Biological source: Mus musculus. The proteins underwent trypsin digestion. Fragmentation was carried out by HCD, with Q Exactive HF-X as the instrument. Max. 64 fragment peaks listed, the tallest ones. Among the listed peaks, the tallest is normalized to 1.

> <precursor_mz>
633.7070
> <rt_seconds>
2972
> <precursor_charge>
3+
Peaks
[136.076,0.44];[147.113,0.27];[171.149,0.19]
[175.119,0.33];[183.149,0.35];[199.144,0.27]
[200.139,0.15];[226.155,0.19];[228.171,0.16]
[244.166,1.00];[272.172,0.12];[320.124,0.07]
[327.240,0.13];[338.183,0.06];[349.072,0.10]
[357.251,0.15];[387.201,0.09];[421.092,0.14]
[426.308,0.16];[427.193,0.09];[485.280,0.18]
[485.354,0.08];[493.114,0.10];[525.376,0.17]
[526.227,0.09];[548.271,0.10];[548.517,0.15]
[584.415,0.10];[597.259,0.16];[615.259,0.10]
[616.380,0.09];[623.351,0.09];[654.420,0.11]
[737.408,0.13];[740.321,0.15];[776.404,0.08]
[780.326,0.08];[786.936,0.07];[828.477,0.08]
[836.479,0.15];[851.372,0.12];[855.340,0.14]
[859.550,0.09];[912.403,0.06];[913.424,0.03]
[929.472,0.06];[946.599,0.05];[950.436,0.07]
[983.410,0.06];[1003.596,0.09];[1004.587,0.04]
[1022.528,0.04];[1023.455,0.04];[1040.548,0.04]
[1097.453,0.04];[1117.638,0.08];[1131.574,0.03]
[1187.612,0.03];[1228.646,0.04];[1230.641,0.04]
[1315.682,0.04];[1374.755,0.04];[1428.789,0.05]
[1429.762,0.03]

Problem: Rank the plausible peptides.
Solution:
1. KVVVVEQNGSFQVKIPK [high]

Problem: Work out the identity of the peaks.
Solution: 147.113 (y(1)); 226.155 (y(2)-H2O); 228.171 (b(2)); 244.166 (y(2)); 327.240 (b(3)); 357.251 (y(3)); 426.308 (b(4)); 525.376 (b(5)); 584.415 (y(5)); 623.351 (y(11)(2+)); 654.420 (b(6)); 737.408 (y(13)(2+)); 786.936 (y(14)(2+)); 828.477 (b(15)(2+)); 836.479 (y(15)(2+)); 1003.596 (y(9)); 1117.638 (y(10))

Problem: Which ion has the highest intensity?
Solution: What appears at m/z 244.166 is y(2), namely the last 2 residues (PK), charge 1+.

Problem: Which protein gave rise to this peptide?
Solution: Zinc finger protein 740 (Znf740, Q6NZQ6), residues 70 to 86 (not unique: other genes encoding it, 1).

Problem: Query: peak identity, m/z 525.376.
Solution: m/z 525.376 is labelled b(5), which refers to the first 5 residues (KVVVV), charge 1+.